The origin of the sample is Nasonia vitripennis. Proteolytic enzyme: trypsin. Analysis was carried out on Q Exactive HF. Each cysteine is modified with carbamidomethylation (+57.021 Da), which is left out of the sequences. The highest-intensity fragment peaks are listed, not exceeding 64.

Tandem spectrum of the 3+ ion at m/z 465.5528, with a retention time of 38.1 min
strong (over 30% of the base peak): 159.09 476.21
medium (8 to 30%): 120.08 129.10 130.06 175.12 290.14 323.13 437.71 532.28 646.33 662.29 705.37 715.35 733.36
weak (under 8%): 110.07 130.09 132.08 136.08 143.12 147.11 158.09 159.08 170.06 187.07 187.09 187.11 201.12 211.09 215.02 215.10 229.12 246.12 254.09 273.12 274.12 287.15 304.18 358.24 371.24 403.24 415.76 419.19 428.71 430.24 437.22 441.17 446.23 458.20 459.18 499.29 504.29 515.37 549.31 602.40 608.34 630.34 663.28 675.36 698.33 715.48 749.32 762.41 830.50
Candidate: FRVENSWGEDR
P(correct): 0.99
Not ruled out: none
PTMs: none
Molecular formula: C60H87N19O20
Theoretical neutral mass: 1393.6375 Da
Precursor mass error: -0.6 ppm
Share of listed intensity explained: 71%
Bond coverage: 9 of 10
Source protein: Bleomycin hydrolase (100117484, A0A7M7H9Q7)
Residues: 394-404
Neutral mass: 1393.637 Da
Order not shown by the fragments: F1-R2
Peak labels:
  476.21 y4
  159.09 imm W
  733.36 b6
  175.12 y1
  290.14 y2
  646.33 b5
  705.37 a6
  662.29 y5
  120.08 imm F
  532.28 b4
  323.13 y5-NH3++
  715.35 b6-H2O
  419.19 y3
  287.15 b2-NH3
  187.07 int. GE
  304.18 b2
  273.12 y2-NH3
  459.18 y4-NH3
  159.08 int. GE-CO
  274.12 int. SW
  504.29 a4
  246.12 int. SW-CO
  201.12 int. VE-CO
  749.32 y6
  158.09 y1-NH3
  458.20 y4-H2O
  403.24 b3
  229.12 int. VE